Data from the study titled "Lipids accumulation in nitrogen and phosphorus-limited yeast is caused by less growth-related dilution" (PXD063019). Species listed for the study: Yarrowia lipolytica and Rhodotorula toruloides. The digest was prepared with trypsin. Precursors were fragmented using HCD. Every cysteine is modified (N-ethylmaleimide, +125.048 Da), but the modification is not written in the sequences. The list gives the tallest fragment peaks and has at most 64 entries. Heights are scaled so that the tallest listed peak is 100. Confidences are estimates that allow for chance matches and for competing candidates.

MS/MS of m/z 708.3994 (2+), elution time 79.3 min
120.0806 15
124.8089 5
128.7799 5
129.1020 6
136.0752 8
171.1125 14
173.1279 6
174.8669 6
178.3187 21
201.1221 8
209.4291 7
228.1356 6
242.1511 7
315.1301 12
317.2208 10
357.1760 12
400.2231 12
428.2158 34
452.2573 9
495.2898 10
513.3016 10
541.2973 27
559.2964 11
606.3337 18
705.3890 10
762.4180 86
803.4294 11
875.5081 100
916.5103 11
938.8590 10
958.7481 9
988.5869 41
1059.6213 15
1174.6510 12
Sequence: LGAN[Deamidated]AILGVSMAVAK (near certain)
Modified residues: deamidation on N4
Elemental formula: C62H110N16O19S
Precursor mass error: -0.8 ppm
Backbone bonds with an ion: 9 of 14
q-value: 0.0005
Measured neutral mass: 1414.784 Da
Fragment ions: 875.51 y9, 762.42 y8, 988.59 y10, 428.22 b5, 541.30 b6, 606.33 y6, 1059.62 y11, 171.11 b2, 1174.65 y12, 315.13 internal-GAN[Deamidated]A, 357.18 b4, 317.22 y3, 513.30 a6, 705.39 y7, 201.12 y2-NH3, 242.15 b3, 129.10 y1-H2O